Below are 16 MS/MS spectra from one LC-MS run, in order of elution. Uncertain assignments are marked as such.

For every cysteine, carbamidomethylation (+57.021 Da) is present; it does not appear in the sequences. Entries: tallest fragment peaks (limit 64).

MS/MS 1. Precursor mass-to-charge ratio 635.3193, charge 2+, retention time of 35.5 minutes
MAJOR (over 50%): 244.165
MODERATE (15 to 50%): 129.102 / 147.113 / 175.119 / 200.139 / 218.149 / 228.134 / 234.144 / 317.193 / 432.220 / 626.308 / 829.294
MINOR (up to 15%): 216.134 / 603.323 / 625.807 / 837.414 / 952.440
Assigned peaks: 175.12 -> y1+ +R, 317.19 -> y3+ +AA, 432.22 -> y4+ +D, 837.41 -> b8+, 952.44 -> b9+ +D, 626.31 -> precursor-NH3++
Proposed sequence: RGNPTPVDDAAR isolated at M+1
Confidence in the match: 0.80

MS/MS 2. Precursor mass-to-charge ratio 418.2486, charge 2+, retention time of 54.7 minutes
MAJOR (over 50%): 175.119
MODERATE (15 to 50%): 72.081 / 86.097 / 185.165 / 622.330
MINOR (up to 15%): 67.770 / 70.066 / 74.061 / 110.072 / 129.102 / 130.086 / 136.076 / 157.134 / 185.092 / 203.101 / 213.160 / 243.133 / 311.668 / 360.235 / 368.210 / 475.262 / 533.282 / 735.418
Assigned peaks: 175.12 -> y1+ +R, 622.33 -> y5+, 311.67 -> y5++, 735.42 -> y6+ +L, 368.21 -> y6++, 213.16 -> b2+ +VL, 360.24 -> b3+ +F, 475.26 -> b4+ +D, 185.17 -> a2+, 72.08 -> immonium V, 86.10 -> immonium L/I
Proposed sequence: VLFDGKR isolated at M+1
Confidence in the match: 0.98

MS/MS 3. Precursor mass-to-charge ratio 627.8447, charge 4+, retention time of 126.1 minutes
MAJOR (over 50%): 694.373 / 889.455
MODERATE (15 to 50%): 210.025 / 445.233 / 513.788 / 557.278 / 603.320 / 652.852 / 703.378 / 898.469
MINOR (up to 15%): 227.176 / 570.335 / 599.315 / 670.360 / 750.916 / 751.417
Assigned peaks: 889.46 -> y8+, 445.23 -> y8++, 603.32 -> b11++, 652.85 -> b12++ +V, 703.38 -> b13++ +T, 694.37 -> b13-H2O++, 750.92 -> b14-H2O++, 751.42 -> b14-NH3++
Proposed sequence: ARLEQAHTGLQVTLVPMVSRGDK isolated at M+2
Confidence in the match: 0.60

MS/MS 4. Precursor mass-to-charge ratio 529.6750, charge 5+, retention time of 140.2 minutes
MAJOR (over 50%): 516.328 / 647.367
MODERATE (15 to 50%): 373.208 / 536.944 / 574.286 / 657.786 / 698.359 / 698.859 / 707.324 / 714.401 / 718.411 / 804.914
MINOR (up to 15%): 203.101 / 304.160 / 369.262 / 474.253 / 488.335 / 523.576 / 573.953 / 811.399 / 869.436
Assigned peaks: 373.21 -> y3+ +PEK, 474.25 -> y4+ +T, 811.40 -> y7+ +AHE, 304.16 -> y8+++ +V, 698.36 -> y12++, 804.91 -> y15++ +GGV, 536.94 -> y15+++, 869.44 -> y16++ +E, 369.26 -> b3+ +RIV, 516.33 -> b4+ +F, 647.37 -> b5+ +M, 718.41 -> b6+ +A, 488.34 -> a4+, 698.86 -> y12++ iso1
Proposed sequence: RIVFMASTEGGVDIEKVAHETPEK isolated at M+1
Confidence in the match: 0.60
Runners-up: RIVFMASTEGGVDIEKIAHDTPEK isolated at M+1 (0.30)
More than one sequence is compatible with the scan.

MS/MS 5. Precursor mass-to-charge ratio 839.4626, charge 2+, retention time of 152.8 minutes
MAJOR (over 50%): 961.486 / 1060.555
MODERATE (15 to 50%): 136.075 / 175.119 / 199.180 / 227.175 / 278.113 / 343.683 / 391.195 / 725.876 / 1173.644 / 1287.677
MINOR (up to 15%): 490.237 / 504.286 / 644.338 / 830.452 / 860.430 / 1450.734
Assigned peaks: 175.12 -> y1+ +R, 490.24 -> y3+ +WE, 860.43 -> y6+ +QNK, 961.49 -> y7+ +T, 1060.56 -> y8+ +V, 1173.64 -> y9+ +L, 1287.68 -> y10+ +N, 644.34 -> y10++, 1450.73 -> y11+ +Y, 725.88 -> y11++, 227.18 -> b2+ +LL, 504.29 -> b4+ +YN, 199.18 -> a2+, 830.45 -> precursor-NH3++, 278.11 -> YN internal, 391.20 -> LYN internal, 136.08 -> immonium Y
Proposed sequence: LLYNLVTQNKWER isolated at M+1
Confidence in the match: 0.99

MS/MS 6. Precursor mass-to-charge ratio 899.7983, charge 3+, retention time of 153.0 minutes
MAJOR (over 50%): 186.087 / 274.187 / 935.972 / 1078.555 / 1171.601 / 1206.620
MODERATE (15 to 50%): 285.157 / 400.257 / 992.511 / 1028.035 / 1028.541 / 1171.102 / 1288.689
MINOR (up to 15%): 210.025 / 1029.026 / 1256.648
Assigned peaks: 274.19 -> y2+ +VR, 935.97 -> y18++, 992.51 -> y19++ +L, 1028.04 -> y20++ +A, 1078.56 -> y21++ +T, 1171.10 -> y23++ +GQ, 1206.62 -> y24++ +A, 186.09 -> b2+ +GQ, 285.16 -> b3+ +V, 1028.54 -> y20++ iso1, 1171.60 -> y23++ iso1
Proposed sequence: GQVAGQTALSTVGQAGAGLTYRGYDVR isolated at M+1
Confidence in the match: 0.90

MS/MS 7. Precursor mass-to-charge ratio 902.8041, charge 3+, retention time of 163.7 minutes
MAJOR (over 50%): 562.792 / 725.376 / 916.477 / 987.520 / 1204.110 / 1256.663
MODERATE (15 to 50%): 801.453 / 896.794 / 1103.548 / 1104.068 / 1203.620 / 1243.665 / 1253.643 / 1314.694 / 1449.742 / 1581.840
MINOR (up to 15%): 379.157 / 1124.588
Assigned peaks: 801.45 -> y8+, 916.48 -> y9+ +D, 987.52 -> y10+ +A, 1124.59 -> y11+ +H, 562.79 -> y11++, 1253.64 -> y12+ +E, 1449.74 -> y14+ +PV, 725.38 -> y14++, 1103.55 -> y20++, 1203.62 -> y22++ +SL, 1256.66 -> b11+, 1581.84 -> b14+ +PVE, 896.79 -> precursor-NH3+++
Proposed sequence: VTVSLADERWVPVEHADSNAGLLAR isolated at M+1
Confidence in the match: 0.90

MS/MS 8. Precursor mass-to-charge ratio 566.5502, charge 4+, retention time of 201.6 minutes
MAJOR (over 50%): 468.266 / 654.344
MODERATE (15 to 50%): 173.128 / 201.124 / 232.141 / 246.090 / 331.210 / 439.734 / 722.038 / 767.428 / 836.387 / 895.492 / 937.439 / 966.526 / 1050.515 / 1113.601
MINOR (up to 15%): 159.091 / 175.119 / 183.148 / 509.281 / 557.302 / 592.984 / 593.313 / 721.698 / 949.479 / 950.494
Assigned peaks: 175.12 -> y1+ +R, 232.14 -> y2+ +G, 331.21 -> y3+ +V, 468.27 -> y4+ +H, 654.34 -> y5+ +W, 767.43 -> y6+ +L, 895.49 -> y7+ +Q, 966.53 -> y8+ +A, 1113.60 -> y9+ +F, 557.30 -> y9++, 592.98 -> y16+++, 721.70 -> y20+++, 201.12 -> b2+ +VT, 937.44 -> b10+, 439.73 -> y7-NH3++, 173.13 -> a2+, 159.09 -> immonium W, 593.31 -> y16+++ iso1, 722.04 -> y20+++ iso1
Proposed sequence: VTDAVHAEGGVIFAQLWHVGR isolated at M+1
Confidence in the match: 0.99

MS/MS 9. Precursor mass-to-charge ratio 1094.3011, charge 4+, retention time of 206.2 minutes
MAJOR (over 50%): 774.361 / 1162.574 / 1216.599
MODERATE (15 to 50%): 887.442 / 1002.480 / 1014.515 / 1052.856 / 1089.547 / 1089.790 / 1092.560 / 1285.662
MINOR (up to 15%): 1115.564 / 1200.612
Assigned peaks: 774.36 -> y7+, 887.44 -> y8+ +I, 1002.48 -> y9+ +D, 1115.56 -> y10+ +I, 1216.60 -> y11+ +T, 1014.52 -> b18++, 1092.56 -> b20++ +GV
Proposed sequence: EGFEMAVGRPEVIIREVDGVKQEPFENVTIDIPEESQGK isolated at M+3
Confidence in the match: 0.55

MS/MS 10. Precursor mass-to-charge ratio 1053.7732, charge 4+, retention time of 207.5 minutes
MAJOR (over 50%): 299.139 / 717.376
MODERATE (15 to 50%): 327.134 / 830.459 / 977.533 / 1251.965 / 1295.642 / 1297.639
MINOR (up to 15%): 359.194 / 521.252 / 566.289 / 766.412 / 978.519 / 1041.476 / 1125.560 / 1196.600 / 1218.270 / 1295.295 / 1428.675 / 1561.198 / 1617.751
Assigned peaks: 521.25 -> y5+, 717.38 -> y7+ +PV, 359.19 -> y7++, 830.46 -> y8+ +L, 977.53 -> y9+ +F, 1295.30 -> y35+++, 327.13 -> b2+ +YY, 299.14 -> a2+
Proposed sequence: YYMTYDNVSGDHSGLKLRQENLLGSYDLFLPVGDTTK isolated at M+2
Confidence in the match: 0.40
Runners-up: YYMTYDNVSGDHSGLKLRQEN[Deamidated]LLGSYDLFLPVGDTTK isolated at M+1 (0.10); YYMTYDN[Deamidated]VSGDHSGLKLRQENLLGSYDLFLPVGDTTK isolated at M+1 (0.10)
The extra dalton could be deamidation or an isotope peak.

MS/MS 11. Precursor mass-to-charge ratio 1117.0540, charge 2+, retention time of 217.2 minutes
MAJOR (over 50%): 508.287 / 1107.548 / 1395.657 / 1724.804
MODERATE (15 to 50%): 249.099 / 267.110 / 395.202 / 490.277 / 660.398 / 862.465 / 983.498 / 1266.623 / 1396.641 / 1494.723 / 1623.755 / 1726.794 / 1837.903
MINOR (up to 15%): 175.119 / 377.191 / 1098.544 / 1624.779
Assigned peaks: 175.12 -> y1+ +R, 660.40 -> y6+, 862.47 -> y8+ +SD, 1266.62 -> y11+ +CMI, 1395.66 -> y12+ +E, 1494.72 -> y13+ +V, 1623.76 -> y14+ +E, 1724.80 -> y15+ +T, 1837.90 -> y16+ +I, 983.50 -> y17++ +K, 267.11 -> b2+ +EH, 395.20 -> b3+ +K, 508.29 -> b4+ +I, 249.10 -> b2-H2O+, 377.19 -> b3-H2O+, 490.28 -> b4-H2O+, 1107.55 -> precursor-H2O++
Proposed sequence: EHKITEVECMISDLTGITR isolated at M+1
Confidence in the match: 0.99

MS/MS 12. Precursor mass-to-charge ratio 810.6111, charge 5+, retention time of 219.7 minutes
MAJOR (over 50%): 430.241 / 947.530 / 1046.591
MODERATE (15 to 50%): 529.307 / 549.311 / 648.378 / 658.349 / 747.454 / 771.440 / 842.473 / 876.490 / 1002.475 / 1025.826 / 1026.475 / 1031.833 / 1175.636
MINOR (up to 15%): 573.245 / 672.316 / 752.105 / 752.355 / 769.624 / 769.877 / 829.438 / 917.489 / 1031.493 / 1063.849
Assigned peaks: 430.24 -> y4+, 529.31 -> y5+ +V, 658.35 -> y6+ +E, 771.44 -> y7+ +I, 842.47 -> y8+ +A, 549.31 -> y11++ +AAL, 1031.49 -> b29+++, 1031.83 -> b29+++ iso1
Proposed sequence: QHFADRFGDLPGTAVHFFDASTHPLGQAALAIEVPSAR isolated at M+2
Confidence in the match: 0.60

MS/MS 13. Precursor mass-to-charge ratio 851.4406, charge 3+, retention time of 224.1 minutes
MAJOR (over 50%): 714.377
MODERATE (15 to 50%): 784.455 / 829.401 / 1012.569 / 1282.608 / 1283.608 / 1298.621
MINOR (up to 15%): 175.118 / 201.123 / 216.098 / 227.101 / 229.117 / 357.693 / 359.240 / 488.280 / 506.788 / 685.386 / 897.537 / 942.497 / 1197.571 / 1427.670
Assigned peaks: 175.12 -> y1+ +R, 359.24 -> y3+ +AI, 488.28 -> y4+ +E, 714.38 -> y6+ +PE, 357.69 -> y6++, 829.40 -> y7+ +D, 942.50 -> y8+ +L, 1197.57 -> y11+ +N[Ammonia-loss]GT, 1298.62 -> y12+ +T, 1427.67 -> y13+ +E, 216.10 -> b2+ +TN, 685.39 -> b6+, 784.46 -> b7+ +V, 897.54 -> b8+ +I, 1012.57 -> b9+ +D, 506.79 -> b9++, 201.12 -> LD-CO internal, 227.10 -> PE internal, 229.12 -> LD internal
Proposed sequence: TNLDKLVIDLETN[Ammonia-loss]GTLDPEEAIR
Confidence in the match: 0.70

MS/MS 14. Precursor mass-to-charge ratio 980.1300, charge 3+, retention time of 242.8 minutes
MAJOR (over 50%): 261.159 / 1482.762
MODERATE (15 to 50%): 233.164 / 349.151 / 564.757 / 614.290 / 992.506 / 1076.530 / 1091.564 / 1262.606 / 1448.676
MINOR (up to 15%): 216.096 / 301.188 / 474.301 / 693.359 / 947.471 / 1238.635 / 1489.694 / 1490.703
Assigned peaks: 474.30 -> y4+, 947.47 -> y9+, 1076.53 -> y10+ +E, 1262.61 -> y11+ +W, 1448.68 -> y12+ +W, 564.76 -> b10++, 614.29 -> b11++ +V, 1489.69 -> b13+ +YV, 1490.70 -> b13+ iso1
Proposed sequence: QGTRPTWGDEVYVWWEDDSGVVLRS isolated at M+1
Confidence in the match: 0.90

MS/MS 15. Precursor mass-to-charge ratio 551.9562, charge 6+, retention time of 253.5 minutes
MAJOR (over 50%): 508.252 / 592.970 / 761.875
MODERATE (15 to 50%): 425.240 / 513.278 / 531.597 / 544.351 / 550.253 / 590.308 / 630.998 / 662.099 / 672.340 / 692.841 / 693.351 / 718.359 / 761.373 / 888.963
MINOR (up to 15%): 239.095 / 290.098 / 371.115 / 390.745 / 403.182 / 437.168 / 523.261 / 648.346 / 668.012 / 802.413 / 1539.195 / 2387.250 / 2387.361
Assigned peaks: 544.35 -> y4+, 390.75 -> y6++ +HV, 692.84 -> y12++, 761.37 -> y13++ +H, 531.60 -> y14+++ +A, 888.96 -> y16++ +AL, 592.97 -> y16+++, 437.17 -> b4+, 550.25 -> b5+ +L, 290.10 -> SSD internal, 403.18 -> SSDL internal, 425.24 -> PVID internal, 761.88 -> y13++ iso1
Proposed sequence: FSSDLLPVIDSLELALAHSSADDEHVKQIR isolated at M+1
Confidence in the match: 0.90

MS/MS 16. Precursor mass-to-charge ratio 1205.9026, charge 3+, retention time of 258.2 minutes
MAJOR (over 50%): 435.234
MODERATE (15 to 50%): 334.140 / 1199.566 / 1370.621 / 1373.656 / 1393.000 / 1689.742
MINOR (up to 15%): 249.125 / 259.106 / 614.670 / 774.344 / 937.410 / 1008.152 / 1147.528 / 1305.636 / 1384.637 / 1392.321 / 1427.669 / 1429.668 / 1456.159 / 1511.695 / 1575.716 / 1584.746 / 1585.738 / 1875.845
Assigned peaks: 435.23 -> y3+ +PYR, 774.34 -> y6+ +HSD, 937.41 -> y7+ +Y, 1147.53 -> y19++, 1370.62 -> y23++, 334.14 -> b3+ +EFG, 1575.72 -> y13-NH3+, 259.11 -> b2-H2O+, 1511.70 -> b14-NH3+, 249.13 -> a2+, 1199.57 -> precursor-NH3+++
Proposed sequence: EFGIEQGLMTTIHAYTNDQVLTDVYHSDPYR isolated at M+2
Confidence in the match: 0.60

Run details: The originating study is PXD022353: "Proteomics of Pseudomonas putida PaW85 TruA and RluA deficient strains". The sample originates from Pseudomonas putida KT2440. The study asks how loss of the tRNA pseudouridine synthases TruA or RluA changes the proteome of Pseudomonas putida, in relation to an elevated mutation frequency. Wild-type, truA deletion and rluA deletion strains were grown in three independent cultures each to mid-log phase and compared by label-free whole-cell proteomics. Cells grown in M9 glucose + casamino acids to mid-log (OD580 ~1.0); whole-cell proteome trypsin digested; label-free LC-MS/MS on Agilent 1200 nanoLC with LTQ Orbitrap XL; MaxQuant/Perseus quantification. Experimental condition: strain: PaW85 (KT2440 isogenic); material: whole cells; genotype: truA deletion; medium: M9 glucose + casamino acids; time: mid-log phase. Proteolysis was carried out with trypsin. Which instrument? LTQ Orbitrap XL.